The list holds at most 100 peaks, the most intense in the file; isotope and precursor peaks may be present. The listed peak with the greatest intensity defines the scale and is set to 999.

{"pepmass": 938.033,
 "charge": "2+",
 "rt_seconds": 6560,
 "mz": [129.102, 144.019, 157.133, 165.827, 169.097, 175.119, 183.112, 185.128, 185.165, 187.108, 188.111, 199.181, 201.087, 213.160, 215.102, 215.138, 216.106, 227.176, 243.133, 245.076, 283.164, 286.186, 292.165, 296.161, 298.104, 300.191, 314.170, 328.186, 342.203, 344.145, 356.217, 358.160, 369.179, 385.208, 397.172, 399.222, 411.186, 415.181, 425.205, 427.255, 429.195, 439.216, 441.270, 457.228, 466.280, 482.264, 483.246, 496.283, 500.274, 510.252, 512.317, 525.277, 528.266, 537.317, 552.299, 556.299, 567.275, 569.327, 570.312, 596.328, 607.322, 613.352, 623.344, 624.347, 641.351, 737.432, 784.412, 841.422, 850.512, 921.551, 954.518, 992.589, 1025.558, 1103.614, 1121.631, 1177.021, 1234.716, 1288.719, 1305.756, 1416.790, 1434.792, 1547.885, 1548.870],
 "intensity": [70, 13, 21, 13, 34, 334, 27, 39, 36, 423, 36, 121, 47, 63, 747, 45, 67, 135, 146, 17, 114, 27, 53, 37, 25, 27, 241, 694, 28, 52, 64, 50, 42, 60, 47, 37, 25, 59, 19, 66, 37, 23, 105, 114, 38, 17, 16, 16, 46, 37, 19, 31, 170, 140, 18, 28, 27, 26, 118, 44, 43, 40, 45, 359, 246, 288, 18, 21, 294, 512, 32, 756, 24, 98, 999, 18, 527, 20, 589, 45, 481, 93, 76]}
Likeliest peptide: DVIIEAIEAALISAYKR, 0.99
Molecular formula: C85H143N21O26
Monoisotopic mass: 1874.0513 Da
Backbone bonds with an ion: 14 of 16
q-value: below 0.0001
Protein: Transcription termination/antitermination protein NusA (nusA, A0A0B6AQV5)
Location: 21-37
Protein's organism: Priestia megaterium
Neutral mass: 1874.051 Da
Residues whose order the peaks leave open: D1-V2, Y15-K16
Fragment annotation:
1121.631  y10
992.589  y9
215.102  b2
328.186  b3
1305.756  y12
1234.716  y11
921.551  y8
1434.792  y13
187.108  a2
624.347  y5
175.119  y1
850.512  y7
737.432  y6
641.351  b6
314.170  int(IEA)
243.133  int(IE)
537.317  y4
227.176  int(II)
199.181  int(II-CO)
570.312  b5
441.270  b4
1103.614  y10-H2O
1547.885  y14
216.106  b2 13C
427.255  int(IIEA)
356.217  int(IIE)
213.160  int(VI)
385.208  int(AIEA)
292.165  int(YK)
201.087  int(EA)
623.344  b6-H2O
215.138  int(IE-CO)
1416.790  y13-H2O
607.322  y5-NH3
613.352  a6
185.128  int(AI)
466.280  y3
296.161  int(IEA-H2O)
185.165  int(VI-CO)
188.111  a2 13C
954.518  b9
286.186  y2-NH3
300.191  a3
1025.558  b10
157.133  int(AI-CO)
1288.719  y12-NH3
552.299  b5-H2O

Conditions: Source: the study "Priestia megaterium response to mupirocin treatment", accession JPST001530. Organism: Priestia megaterium NBRC 15308 = ATCC 14581. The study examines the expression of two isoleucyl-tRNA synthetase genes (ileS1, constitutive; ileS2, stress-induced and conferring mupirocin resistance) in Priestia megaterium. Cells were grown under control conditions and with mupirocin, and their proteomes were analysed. Sample conditions: strain: NBRC 15308 (ATCC 14581). Digested with trypsin. Acquisition instrument: Q Exactive.